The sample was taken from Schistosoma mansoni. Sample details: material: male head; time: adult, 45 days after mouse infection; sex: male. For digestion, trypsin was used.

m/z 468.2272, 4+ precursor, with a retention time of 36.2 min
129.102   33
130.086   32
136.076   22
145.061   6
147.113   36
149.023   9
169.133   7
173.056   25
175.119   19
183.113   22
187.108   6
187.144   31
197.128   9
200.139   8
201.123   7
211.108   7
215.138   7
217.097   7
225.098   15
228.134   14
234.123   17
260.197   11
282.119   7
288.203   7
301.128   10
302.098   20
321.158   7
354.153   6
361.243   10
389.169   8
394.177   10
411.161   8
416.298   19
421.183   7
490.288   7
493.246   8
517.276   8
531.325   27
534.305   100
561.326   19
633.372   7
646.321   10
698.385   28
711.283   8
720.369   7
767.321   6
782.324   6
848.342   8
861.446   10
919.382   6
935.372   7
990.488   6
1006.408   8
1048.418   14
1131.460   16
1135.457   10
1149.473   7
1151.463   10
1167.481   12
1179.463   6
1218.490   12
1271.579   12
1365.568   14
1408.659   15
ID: LNFSHGSHEYHAETIK
Confidence: confident
Elemental formula: C83H120N24O26; Precursor error: -0.5 ppm; Backbone bonds with an ion: 10 of 15; Taxon: Schistosoma mansoni; Precursor neutral mass: 1868.880 Da; Residues the ladder does not order: L1-N2, F3-S4, H5-H8
Peak labels:
129.102   33 y1-H2O
130.086   32 y1-NH3
136.076   22 immonium Y
145.061   6 ?
147.113   36 y1
149.023   9 ?
169.133   7 ?
173.056   25 ?
175.119   19 ?
183.113   22 ?
187.108   6 ?
187.144   31 ?
197.128   9 ?
200.139   8 a2
201.123   7 ?
211.108   7 b2-NH3
215.138   7 ?
217.097   7 ?
225.098   15 ?
228.134   14 b2
234.123   17 ?
260.197   11 y2
282.119   7 SHG internal
288.203   7 ?
301.128   10 ?
302.098   20 ?
321.158   7 ?
354.153   6 ?
361.243   10 y3
389.169   8 ?
394.177   10 ?
411.161   8 GSHE internal
416.298   19 ?
421.183   7 ?
490.288   7 y4
493.246   8 ?
517.276   8 ?
531.325   27 ?
534.305   100 ?
561.326   19 y5
633.372   7 ?
646.321   10 ?
698.385   28 y6
711.283   8 ?
720.369   7 ?
767.321   6 ?
782.324   6 ?
848.342   8 ?
861.446   10 y7
919.382   6 ?
935.372   7 ?
990.488   6 y8
1006.408   8 ?
1048.418   14 ?
1131.460   16 ?
1135.457   10 ?
1149.473   7 ?
1151.463   10 ?
1167.481   12 ?
1179.463   6 ?
1218.490   12 ?
1271.579   12 ?
1365.568   14 ?
1408.659   15 y12